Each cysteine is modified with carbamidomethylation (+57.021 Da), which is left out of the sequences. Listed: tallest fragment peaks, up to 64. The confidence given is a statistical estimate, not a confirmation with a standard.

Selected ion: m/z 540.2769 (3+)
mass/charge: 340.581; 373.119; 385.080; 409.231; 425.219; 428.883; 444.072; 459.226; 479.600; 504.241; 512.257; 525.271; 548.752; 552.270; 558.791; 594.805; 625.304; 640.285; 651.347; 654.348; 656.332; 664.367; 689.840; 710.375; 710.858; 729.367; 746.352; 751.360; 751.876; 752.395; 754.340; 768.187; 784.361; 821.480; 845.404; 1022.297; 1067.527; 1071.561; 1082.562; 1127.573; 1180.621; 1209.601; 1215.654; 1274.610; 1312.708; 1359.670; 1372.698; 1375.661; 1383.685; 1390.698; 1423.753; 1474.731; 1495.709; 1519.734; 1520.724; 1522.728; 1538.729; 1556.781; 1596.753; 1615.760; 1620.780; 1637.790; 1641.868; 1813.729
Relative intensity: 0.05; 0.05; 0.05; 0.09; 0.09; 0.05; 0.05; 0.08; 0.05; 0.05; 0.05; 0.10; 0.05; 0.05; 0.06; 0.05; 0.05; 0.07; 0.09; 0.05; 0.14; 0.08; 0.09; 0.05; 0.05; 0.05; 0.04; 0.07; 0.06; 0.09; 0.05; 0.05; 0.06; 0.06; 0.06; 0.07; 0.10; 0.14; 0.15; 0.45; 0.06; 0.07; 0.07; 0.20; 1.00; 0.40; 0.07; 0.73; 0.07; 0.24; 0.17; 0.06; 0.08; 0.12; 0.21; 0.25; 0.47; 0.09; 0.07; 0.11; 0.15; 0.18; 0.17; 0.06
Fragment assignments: 409.231 = y3 | 625.304 = y5 | 754.340 = y6 | 1067.527 = y9 | 1390.698 = y12 | 1519.734 = y13 | 552.270 = b5 | 651.347 = b6 | 752.395 = b7 | 425.219 = y7-H2O++ | 525.271 = y9-H2O++ | 1274.610 = y11-NH3 | 1372.698 = y12-H2O | 751.360 = y13-H2O++ | 751.876 = y13-NH3++ | 1520.724 = y13 iso1
Call: VEVSHVTLEDTPHR (0.99)
Modifications: none; Monoisotopic mass: 1617.8111 Da; Mass error: -1.4 ppm; Protein's organism: Mus musculus

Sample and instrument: The sample derives from Mus musculus. The digest was prepared with trypsin. Instrument | timsTOF Pro 2. Fragment peaks have been charge-reduced to 1+ wherever their charge could be determined.